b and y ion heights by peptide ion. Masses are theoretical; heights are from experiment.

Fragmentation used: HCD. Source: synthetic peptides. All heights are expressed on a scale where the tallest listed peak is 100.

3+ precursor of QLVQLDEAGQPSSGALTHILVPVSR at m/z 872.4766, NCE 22
<pre>
> 175.119 12 "y1";
> 242.150 100 "b2";
> 341.218 45 "b3";
> 458.272 41 "y4";
> 469.277 13 "b4";
> 557.341 9 "y5";
> 582.361 42 "b5";
> 670.425 10 "y6";
> 697.388 8 "b6";
> 767.441 88 "y15 2+";
> 826.430 12 "b7";
> 831.470 13 "y16 2+";
> 859.981 55 "y17 2+";
> 895.500 37 "y18 2+";
> 897.468 23 "b8";
> 960.021 22 "y19 2+";
> 1017.534 97 "y20 2+";
> 1074.076 29 "y21 2+";
> 1079.579 11 "b21 2+";
> 1082.548 44 "b10";
> 1138.106 15 "y22 2+";
> 1187.640 55 "y23 2+"
</pre>

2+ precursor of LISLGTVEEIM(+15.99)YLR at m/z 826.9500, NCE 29
<pre>
> 175.119 21 "y1";
> 227.175 61 "b2";
> 288.203 8 "y2";
> 314.207 60 "b3";
> 427.292 3 "b4";
> 451.266 16 "y3";
> 484.313 4 "b5";
> 534.773 2 "y8 2+";
> 585.361 3 "b6";
> 598.302 23 "y4";
> 613.808 3 "y10 2+";
> 670.350 5 "y11 2+";
> 684.429 2 "b7";
> 711.386 23 "y5";
> 713.866 8 "y12 2+";
> 840.428 34 "y6";
> 942.514 2 "b9";
> 969.471 100 "y7";
> 1068.539 53 "y8";
> 1169.587 35 "y9";
> 1226.609 100 "y10";
> 1339.693 20 "y11";
> 1426.725 61 "y12";
> 1539.809 2 "y13"
</pre>

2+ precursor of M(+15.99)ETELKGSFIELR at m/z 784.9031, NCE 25
<pre>
> 175.119 19 "y1";
> 277.085 18 "b2";
> 288.203 38 "y2";
> 378.133 12 "b3";
> 417.246 5 "y3";
> 507.176 26 "b4";
> 531.819 6 "y9 2+";
> 596.340 5 "y10 2+";
> 620.260 21 "b5";
> 646.864 48 "y11 2+";
> 677.398 11 "y5";
> 748.355 14 "b6";
> 764.430 12 "y6";
> 821.452 100 "y7";
> 949.547 49 "y8";
> 1062.631 33 "y9";
> 1152.561 6 "b10";
> 1191.673 13 "y10";
> 1281.603 18 "b11";
> 1292.721 10 "y11";
> 1394.687 5 "b12";
> 1421.763 5 "y12"
</pre>

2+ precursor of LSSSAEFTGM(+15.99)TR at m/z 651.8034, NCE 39
<pre>
> 175.119 56 "y1";
> 201.123 67 "b2";
> 276.167 34 "y2";
> 423.202 8 "y3";
> 446.225 2 "b5";
> 480.223 61 "y4";
> 581.271 86 "y5";
> 728.340 100 "y6";
> 857.382 55 "y7";
> 928.419 29 "y8";
> 1015.451 17 "y9";
> 1102.483 14 "y10";
> 1189.515 11 "y11"
</pre>

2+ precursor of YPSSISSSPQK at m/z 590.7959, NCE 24
<pre>
> 147.113 8 "y1";
> 261.123 22 "b2";
> 275.171 1 "y2";
> 348.155 9 "b3";
> 372.224 9 "y3";
> 373.706 2 "y7 2+";
> 435.187 5 "b4";
> 459.256 4 "y4";
> 460.738 3 "y9 2+";
> 509.264 100 "y10 2+";
> 546.288 7 "y5";
> 548.271 9 "b5";
> 633.320 34 "y6";
> 635.304 3 "b6";
> 722.336 1 "b7";
> 746.404 11 "y7";
> 809.368 4 "b8";
> 833.436 13 "y8";
> 920.468 42 "y9";
> 1017.521 9 "y10";
> 1034.479 5 "b10"
</pre>

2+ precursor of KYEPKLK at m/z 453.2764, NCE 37
<pre>
> 147.113 100 "y1";
> 260.197 24 "y2";
> 485.345 41 "y4";
> 646.356 12 "b5";
> 777.451 12 "y6"
</pre>

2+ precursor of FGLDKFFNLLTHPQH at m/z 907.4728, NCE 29
<pre>
> 156.077 39 "y1";
> 205.097 7 "b2";
> 381.188 100 "y3";
> 433.208 25 "b4";
> 518.247 17 "y4";
> 561.303 13 "b5";
> 619.295 14 "y5";
> 691.372 24 "y11 2+";
> 708.372 32 "b6";
> 717.382 8 "b12 2+";
> 732.379 17 "y6";
> 748.886 17 "y12 2+";
> 805.428 11 "y13 2+";
> 829.938 13 "b14 2+";
> 845.463 13 "y7";
> 855.440 20 "b7";
> 959.506 22 "y8";
> 1082.567 12 "b9";
> 1106.574 42 "y9";
> 1253.643 38 "y10";
> 1296.699 15 "b11";
> 1433.758 39 "b12"
</pre>

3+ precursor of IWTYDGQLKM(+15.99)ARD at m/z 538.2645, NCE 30
<pre>
> 134.045 8 "y1";
> 300.171 15 "b2";
> 467.742 10 "y8 2+";
> 508.218 4 "y4";
> 525.256 15 "y9 2+";
> 606.788 22 "y10 2+";
> 636.313 7 "y5";
> 657.311 100 "y11 2+";
> 749.397 7 "y6";
> 750.351 34 "y12 2+";
> 934.477 7 "y8";
> 1049.504 4 "y9"
</pre>

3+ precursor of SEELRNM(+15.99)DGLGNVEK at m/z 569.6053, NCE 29
<pre>
> 147.113 8 "y1";
> 217.082 39 "b2";
> 276.155 6 "y2";
> 308.158 1 "b5 2+";
> 330.190 1 "y6 2+";
> 346.124 7 "b3";
> 365.180 1 "b6 2+";
> 375.224 3 "y3";
> 438.698 1 "b7 2+";
> 459.209 1 "b4";
> 489.267 2 "y4";
> 489.732 1 "y9 2+";
> 496.211 1 "b8 2+";
> 524.722 2 "b9 2+";
> 546.288 23 "y5";
> 546.753 2 "y10 2+";
> 615.310 3 "b5";
> 624.804 17 "y11 2+";
> 659.372 6 "y6";
> 681.346 35 "y12 2+";
> 716.394 15 "y7";
> 729.353 4 "b6";
> 745.867 100 "y13 2+";
> 810.388 8 "y14 2+";
> 831.421 6 "y8";
> 876.388 1 "b7";
> 978.456 1 "y9";
> 991.415 1 "b8";
> 1048.436 3 "b9";
> 1092.499 1 "y10"
</pre>

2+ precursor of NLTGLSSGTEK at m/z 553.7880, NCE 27
<pre>
> 147.113 2 "y1";
> 228.134 57 "b2";
> 276.155 1 "y2";
> 329.182 12 "b3";
> 361.190 1 "y7 2+";
> 377.203 1 "y3";
> 386.203 3 "b4";
> 389.701 1 "y8 2+";
> 434.225 3 "y4";
> 440.225 5 "y9 2+";
> 496.767 2 "y10 2+";
> 499.287 2 "b5";
> 521.257 7 "y5";
> 608.289 23 "y6";
> 721.373 8 "y7";
> 778.394 50 "y8";
> 879.442 100 "y9";
> 960.463 1 "b10";
> 992.526 1 "y10"
</pre>

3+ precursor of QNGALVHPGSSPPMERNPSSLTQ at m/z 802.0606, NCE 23
<pre>
> 147.076 92 "y1";
> 243.109 16 "b2";
> 248.124 100 "y2";
> 361.208 7 "y3";
> 448.240 6 "y4";
> 516.259 5 "y9 2+";
> 583.320 7 "b6";
> 632.325 14 "y6";
> 678.832 47 "y12 2+";
> 720.379 10 "b7";
> 842.902 38 "y16 2+";
> 911.431 9 "y17 2+";
> 1017.507 9 "y19 2+";
> 1022.487 15 "b20 2+";
> 1048.517 7 "b11";
> 1079.029 43 "b21 2+";
> 1081.537 51 "y21 2+";
> 1129.553 39 "b22 2+";
> 1138.558 7 "y22 2+";
> 1259.605 15 "y11";
> 1356.658 18 "y12"
</pre>

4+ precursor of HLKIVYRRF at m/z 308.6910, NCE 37
<pre>
> 166.086 5 "y1";
> 251.150 100 "b2";
> 321.180 27 "y4 2+";
> 322.187 19 "y2";
> 370.714 56 "y5 2+";
> 427.256 14 "y6 2+"
</pre>

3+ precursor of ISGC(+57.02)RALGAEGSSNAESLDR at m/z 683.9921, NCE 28
<pre>
> 175.119 24 "y1";
> 201.123 31 "b2";
> 290.146 16 "y2";
> 323.160 2 "b6 2+";
> 379.703 5 "b7 2+";
> 402.696 5 "y7 2+";
> 403.230 12 "y3";
> 408.213 6 "b8 2+";
> 443.732 12 "b9 2+";
> 446.212 6 "y8 2+";
> 489.728 5 "y9 2+";
> 490.262 85 "y4";
> 508.253 27 "b10 2+";
> 518.239 5 "y10 2+";
> 536.764 27 "b11 2+";
> 574.277 8 "b5";
> 580.280 14 "b12 2+";
> 582.760 7 "y11 2+";
> 618.279 2 "y12 2+";
> 619.305 100 "y5";
> 623.796 5 "b13 2+";
> 645.314 22 "b6";
> 646.789 2 "y13 2+";
> 680.817 13 "b14 2+";
> 690.342 82 "y6";
> 703.331 5 "y14 2+";
> 716.336 28 "b15 2+";
> 758.398 51 "b7";
> 780.857 4 "b16 2+";
> 804.385 83 "y7";
> 815.419 38 "b8";
> 886.456 56 "b9";
> 891.417 84 "y8";
> 896.916 4 "y17 2+";
> 925.427 72 "y18 2+";
> 968.943 97 "y19 2+";
> 978.449 32 "y9";
> 1015.499 49 "b10";
> 1035.470 73 "y10";
> 1072.520 24 "b11";
> 1159.552 17 "b12";
> 1164.513 17 "y11";
> 1235.550 2 "y12";
> 1246.584 7 "b13";
> 1292.571 7 "y13"
</pre>

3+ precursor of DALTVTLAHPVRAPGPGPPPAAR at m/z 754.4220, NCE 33
<pre>
> 175.119 18 "y1";
> 187.071 23 "b2";
> 246.156 1 "y2";
> 300.155 22 "b3";
> 304.679 2 "y6 2+";
> 381.716 3 "y8 2+";
> 401.203 25 "b4";
> 414.246 2 "y4";
> 458.754 2 "y10 2+";
> 494.272 2 "y11 2+";
> 500.271 3 "b5";
> 511.299 2 "y5";
> 572.323 5 "y12 2+";
> 601.319 5 "b6";
> 608.352 6 "y6";
> 621.857 3 "y13 2+";
> 637.864 1 "b12 2+";
> 665.373 2 "y7";
> 670.383 100 "y14 2+";
> 673.383 1 "b13 2+";
> 714.403 1 "b7";
> 738.913 79 "y15 2+";
> 750.420 1 "b15 2+";
> 762.426 4 "y8";
> 774.431 71 "y16 2+";
> 785.440 3 "b8";
> 819.447 3 "y9";
> 827.457 2 "b17 2+";
> 830.973 42 "y17 2+";
> 881.497 97 "y18 2+";
> 916.500 9 "y10";
> 922.499 4 "b9";
> 931.031 43 "y19 2+";
> 973.036 4 "b20 2+";
> 981.555 43 "y20 2+";
> 987.537 5 "y11";
> 1038.097 4 "y21 2+"
</pre>